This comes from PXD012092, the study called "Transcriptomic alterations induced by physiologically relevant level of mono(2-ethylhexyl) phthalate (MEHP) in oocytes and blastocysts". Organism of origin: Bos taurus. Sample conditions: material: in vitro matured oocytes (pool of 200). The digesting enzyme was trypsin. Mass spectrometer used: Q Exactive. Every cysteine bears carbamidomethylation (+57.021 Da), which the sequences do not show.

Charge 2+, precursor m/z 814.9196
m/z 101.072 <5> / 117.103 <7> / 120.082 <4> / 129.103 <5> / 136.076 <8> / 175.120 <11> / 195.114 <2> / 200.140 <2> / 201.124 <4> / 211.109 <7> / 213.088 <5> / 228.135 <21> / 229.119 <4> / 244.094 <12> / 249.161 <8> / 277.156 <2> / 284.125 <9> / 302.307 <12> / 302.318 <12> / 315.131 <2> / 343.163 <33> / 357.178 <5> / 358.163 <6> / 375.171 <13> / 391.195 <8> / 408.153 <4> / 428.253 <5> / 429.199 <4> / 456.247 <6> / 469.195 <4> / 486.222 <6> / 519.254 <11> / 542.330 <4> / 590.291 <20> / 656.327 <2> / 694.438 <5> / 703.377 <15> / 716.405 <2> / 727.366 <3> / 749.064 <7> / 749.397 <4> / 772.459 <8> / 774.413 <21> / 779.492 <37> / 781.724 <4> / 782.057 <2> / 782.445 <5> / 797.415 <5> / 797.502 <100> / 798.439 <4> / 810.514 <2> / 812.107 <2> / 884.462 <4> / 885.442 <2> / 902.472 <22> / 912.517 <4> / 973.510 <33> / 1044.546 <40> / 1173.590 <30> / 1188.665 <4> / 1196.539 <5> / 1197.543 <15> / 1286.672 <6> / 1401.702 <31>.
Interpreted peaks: 101.072 is immonium Q, 175.120 is y1, 200.140 is a2, 201.124 is internal DL-CO, 211.109 is b2-NH3, 228.135 is b2, 229.119 is internal DL, 244.094 is internal QD, 343.163 is b3, 357.178 is internal QDL, 358.163 is internal DLE, 391.195 is y3, 428.253 is a4, 429.199 is internal DLEA, 456.247 is b4, 486.222 is internal QDLE, 519.254 is y4, 590.291 is y5, 656.327 is b6, 703.377 is y6, 727.366 is b7, 774.413 is y7, 884.462 is y8-H2O, 885.442 is y8-NH3, 902.472 is y8, 973.510 is y9, 1044.546 is y10, 1173.590 is y11, 1286.672 is y12, 1401.702 is y13
Peptide call: VQDLEAAQALAQSER (99%)
PTMs: none
Formula: C67H113N21O26
Theoretical neutral mass: 1627.8166 Da
Precursor error: +5.0 ppm
Cleavages seen: 12 of 14
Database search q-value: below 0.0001
From protein: Unconventional myosin-Vb (MYO5B, A0A3Q1MKF2)
Protein positions: 1432-1446
Species: Bos taurus
Observed mass: 1627.825 Da
Order not shown by the fragments: V1-Q2, S13-E14